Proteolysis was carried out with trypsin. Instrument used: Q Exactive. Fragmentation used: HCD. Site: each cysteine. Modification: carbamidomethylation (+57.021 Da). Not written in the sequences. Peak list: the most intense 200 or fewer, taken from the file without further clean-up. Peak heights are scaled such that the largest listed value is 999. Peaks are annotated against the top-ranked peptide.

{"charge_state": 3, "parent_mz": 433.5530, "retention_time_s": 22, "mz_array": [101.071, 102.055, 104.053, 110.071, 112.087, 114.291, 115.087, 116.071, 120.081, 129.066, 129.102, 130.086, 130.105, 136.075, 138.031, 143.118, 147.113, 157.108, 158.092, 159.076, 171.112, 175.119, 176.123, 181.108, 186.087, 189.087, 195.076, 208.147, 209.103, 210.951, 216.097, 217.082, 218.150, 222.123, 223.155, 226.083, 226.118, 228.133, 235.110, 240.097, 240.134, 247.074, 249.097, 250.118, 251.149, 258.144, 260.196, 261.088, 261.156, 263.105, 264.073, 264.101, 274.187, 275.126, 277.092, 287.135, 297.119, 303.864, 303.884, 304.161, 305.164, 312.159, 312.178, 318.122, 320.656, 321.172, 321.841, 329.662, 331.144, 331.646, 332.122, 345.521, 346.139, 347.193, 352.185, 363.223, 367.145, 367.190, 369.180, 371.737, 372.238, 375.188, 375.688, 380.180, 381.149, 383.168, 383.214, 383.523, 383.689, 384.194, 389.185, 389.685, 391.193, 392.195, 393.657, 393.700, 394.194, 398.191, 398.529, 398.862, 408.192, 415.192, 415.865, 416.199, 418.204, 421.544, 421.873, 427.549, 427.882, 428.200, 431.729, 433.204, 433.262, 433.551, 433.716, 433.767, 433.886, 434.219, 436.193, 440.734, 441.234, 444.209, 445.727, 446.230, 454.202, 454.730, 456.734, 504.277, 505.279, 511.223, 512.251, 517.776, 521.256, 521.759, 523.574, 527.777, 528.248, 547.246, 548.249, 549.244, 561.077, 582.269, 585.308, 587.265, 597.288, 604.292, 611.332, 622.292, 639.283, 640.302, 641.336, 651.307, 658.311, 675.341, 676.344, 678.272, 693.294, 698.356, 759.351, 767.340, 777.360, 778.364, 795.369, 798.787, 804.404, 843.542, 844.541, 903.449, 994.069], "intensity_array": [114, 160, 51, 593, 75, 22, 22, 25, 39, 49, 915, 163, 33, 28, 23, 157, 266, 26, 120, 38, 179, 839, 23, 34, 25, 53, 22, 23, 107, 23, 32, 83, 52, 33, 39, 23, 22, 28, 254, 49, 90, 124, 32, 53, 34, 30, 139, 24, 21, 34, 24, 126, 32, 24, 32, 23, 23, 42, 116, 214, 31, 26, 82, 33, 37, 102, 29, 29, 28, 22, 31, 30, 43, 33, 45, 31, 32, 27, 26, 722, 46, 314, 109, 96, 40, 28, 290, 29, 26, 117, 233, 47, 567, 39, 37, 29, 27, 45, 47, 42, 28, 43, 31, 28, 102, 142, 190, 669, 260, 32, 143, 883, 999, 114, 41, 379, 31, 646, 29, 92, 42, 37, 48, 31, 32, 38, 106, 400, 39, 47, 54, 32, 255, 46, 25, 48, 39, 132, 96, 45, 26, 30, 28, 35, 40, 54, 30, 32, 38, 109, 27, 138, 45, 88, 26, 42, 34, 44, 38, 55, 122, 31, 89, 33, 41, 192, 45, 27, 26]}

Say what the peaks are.
* 175.119 = y(1)
* 304.161 = y(2)
* 391.193 = y(3)
* 504.277 = y(4)
* 641.336 = y(5)
* 321.172 = y(5)++
* 456.734 = y(7)++
* 521.256 = y(8)++
* 585.308 = y(9)++
* 258.144 = b(2)
* 658.311 = b(5)
* 329.662 = b(5)++
* 795.369 = b(6)
* 398.191 = b(6)++
* 454.730 = b(7)++
* 157.108 = y(1)-H2O
* 158.092 = y(1)-NH3
* 287.135 = y(2)-NH3
* 512.251 = y(8)-H2O++
* 240.134 = b(2)-H2O
* 369.180 = b(3)-H2O
* 640.302 = b(5)-H2O
* 320.656 = b(5)-H2O++
* 777.360 = b(6)-H2O
* 389.185 = b(6)-H2O++
* 445.727 = b(7)-H2O++
* 102.055 = a(1)
* 427.549 = p-H2O+++
* 433.551 = p+++
* 110.071 = imm. H
* 112.087 = imm. R-NH3
* 176.123 = y(1) isotope
* 305.164 = y(2) isotope
* 389.685 = b(6)-H2O++ isotope
* 392.195 = y(3) isotope
* 427.882 = p-H2O+++ isotope
* 433.886 = p+++ isotope
* 446.230 = b(7)-H2O++ isotope
* 505.279 = y(4) isotope
* 521.759 = y(8)++ isotope
* 778.364 = b(6)-H2O isotope

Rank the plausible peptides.
EKERDHISER, 99%